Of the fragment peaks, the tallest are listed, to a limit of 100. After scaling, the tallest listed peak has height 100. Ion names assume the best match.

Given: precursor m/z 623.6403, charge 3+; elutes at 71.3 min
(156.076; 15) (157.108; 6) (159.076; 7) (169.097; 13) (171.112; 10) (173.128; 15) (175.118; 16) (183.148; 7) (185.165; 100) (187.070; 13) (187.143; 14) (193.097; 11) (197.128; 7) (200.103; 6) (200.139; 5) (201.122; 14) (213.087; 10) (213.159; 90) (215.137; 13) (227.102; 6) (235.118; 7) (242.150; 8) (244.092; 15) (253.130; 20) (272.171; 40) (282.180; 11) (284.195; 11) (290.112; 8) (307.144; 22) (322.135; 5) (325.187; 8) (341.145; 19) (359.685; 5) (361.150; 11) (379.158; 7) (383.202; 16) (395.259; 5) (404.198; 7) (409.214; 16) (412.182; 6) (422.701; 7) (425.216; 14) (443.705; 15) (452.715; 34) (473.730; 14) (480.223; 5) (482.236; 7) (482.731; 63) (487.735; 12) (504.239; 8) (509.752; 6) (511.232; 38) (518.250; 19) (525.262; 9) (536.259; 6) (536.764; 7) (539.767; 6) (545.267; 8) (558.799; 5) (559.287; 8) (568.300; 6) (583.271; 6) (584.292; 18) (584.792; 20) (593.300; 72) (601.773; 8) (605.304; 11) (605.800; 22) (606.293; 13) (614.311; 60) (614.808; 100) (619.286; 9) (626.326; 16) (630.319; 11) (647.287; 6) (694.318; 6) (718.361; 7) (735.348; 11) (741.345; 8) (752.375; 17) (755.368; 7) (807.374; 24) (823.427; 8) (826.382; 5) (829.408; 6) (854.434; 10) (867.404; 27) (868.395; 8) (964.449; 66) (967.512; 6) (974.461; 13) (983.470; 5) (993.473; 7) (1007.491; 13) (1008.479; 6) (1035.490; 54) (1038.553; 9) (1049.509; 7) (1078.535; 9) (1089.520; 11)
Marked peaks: 156.076 = y1 +H, 253.130 = y2 +P, 425.216 = y4 +TA, 482.236 = y5 +G, 619.286 = y6 +H, 807.374 = y8 +ST, 404.198 = y8 2+, 1007.491 = y10 +TV, 504.239 = y10 2+, 1078.535 = y11 +A, 539.767 = y11 2+, 187.070 = b2 +AD, 244.092 = b3 +G, 235.118 = y2-H2O, 159.076 = a2
Ranked matches:
1. ADGYTLGLATVSTHGTAPH (prob. 90%)
PTMs: none
Theoretical neutral mass: 1867.9064 Da
Intensity explained: 11%
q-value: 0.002
Measured neutral mass: 1867.899 Da
Cleavage: one end was not made by the enzyme
Order taken from the database: A1-D2, Y4-L8, T10-V11, S12-T13, T16-A17

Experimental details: The sample was prepared from Cupriavidus metallidurans CH34. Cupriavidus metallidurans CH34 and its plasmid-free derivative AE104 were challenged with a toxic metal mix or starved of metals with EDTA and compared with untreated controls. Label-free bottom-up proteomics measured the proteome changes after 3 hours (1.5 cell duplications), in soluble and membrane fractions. The sample: medium: Tris-buffered mineral salt medium with sodium gluconate. The protein sample was treated with trypsin for digestion. MS instrument: Orbitrap Exploris 480 | fragmentation: HCD.